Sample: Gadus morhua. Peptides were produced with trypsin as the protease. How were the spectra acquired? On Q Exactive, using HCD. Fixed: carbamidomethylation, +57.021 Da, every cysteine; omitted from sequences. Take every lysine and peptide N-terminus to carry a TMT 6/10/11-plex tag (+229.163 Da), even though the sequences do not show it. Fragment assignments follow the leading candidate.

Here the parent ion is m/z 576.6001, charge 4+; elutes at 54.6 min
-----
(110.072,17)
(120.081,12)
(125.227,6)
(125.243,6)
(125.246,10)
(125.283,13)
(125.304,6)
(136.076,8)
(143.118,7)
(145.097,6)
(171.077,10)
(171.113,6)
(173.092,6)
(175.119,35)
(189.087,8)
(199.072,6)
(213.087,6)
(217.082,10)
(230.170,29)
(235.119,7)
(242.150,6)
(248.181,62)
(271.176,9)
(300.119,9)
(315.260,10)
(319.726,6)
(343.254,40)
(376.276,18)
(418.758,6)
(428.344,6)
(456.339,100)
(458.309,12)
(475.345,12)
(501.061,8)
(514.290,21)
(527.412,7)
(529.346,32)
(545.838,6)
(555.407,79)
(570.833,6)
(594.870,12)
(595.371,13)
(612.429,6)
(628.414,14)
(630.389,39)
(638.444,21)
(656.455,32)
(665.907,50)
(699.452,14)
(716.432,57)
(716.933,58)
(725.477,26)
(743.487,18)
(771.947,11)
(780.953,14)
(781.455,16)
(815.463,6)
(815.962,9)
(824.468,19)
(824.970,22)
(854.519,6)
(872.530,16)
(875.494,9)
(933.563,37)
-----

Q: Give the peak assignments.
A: 175.119 [y1 +R], 458.309 [y4 +AVL], 529.346 [y5 +A], 628.414 [y6 +V], 699.452 [y7 +A], 418.758 [y8^2+ +H], 933.563 [y9 +P], 594.870 [y11^2+ +VR], 630.389 [y12^2+ +A], 665.907 [y13^2+ +A], 716.432 [y14^2+ +T], 780.953 [y15^2+ +E], 824.468 [y16^2+ +S], 343.254 [b1 +L], 456.339 [b2 +L], 555.407 [b3 +V], 656.455 [b4 +T], 743.487 [b5 +S], 872.530 [b6 +E], 271.176 [y2-17], 771.947 [y15-18^2+], 815.463 [y16-18^2+], 815.962 [y16-17^2+], 638.444 [b4-18], 725.477 [b5-18], 854.519 [b6-18], 315.260 [a1], 428.344 [a2], 527.412 [a3], 143.118 [internal AV-28], 145.097 [internal TA-28], 171.077 [internal TS-18], 171.113 [internal AV], 173.092 [internal TA], 189.087 [internal TS], 199.072 [internal SE-18], 217.082 [internal SE], 235.119 [internal PH], 242.150 [internal AAV], 110.072 [H immonium], 230.170 [intact tag], 595.371 [y11^2+ 13C], 716.933 [y14^2+ 13C], 781.455 [y15^2+ 13C], 824.970 [y16^2+ 13C]

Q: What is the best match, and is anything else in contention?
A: LLVTSETAAVRPHAVAAVLR
Confidence: 0.99

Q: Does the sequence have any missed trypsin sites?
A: No missed cleavages.

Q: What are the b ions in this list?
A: b1, b2, b3, b4, b5 and b6.

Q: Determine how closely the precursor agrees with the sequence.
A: Calc. m/z 576.5995, error +1.1 ppm.

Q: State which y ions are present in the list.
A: y1, y4, y5, y6, y7, y8, y9, y11, y12, y13, y14, y15 and y16.